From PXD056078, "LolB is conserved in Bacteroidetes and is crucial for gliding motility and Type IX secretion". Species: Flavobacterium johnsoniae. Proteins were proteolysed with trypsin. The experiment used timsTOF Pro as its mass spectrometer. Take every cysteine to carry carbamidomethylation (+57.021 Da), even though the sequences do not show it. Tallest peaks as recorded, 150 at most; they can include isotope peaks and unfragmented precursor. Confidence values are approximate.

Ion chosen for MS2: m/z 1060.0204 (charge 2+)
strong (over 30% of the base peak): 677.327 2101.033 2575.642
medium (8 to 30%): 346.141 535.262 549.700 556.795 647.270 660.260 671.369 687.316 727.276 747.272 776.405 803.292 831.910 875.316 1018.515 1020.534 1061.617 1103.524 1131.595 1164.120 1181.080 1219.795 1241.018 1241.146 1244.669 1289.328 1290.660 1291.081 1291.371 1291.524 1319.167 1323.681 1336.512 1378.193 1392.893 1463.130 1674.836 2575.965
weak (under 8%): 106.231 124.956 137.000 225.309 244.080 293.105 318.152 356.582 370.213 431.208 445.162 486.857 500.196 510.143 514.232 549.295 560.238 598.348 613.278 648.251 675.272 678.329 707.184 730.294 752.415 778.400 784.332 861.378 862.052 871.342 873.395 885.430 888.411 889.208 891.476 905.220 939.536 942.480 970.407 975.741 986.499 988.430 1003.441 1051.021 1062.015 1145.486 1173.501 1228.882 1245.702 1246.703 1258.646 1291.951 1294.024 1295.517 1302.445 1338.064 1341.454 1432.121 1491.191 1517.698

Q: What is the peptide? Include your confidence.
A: {"VDMVDDAELLELVEMEIR": "99%"}

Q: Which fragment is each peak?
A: a3 = 318.15, b3 = 346.14, b5 = 560.24, a6 = 647.27, b6 = 675.27, y5 = 677.33, y5 13C = 678.33, y6 = 776.41, b9-18 = 970.41, b9 = 988.43, y8 = 1018.52, precursor-18(2+) = 1051.02, y9 = 1131.60, y10 = 1244.67, y14 = 1674.84

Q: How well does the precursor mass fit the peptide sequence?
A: Calculation gives m/z 1060.0185, hence an error of +1.8 ppm.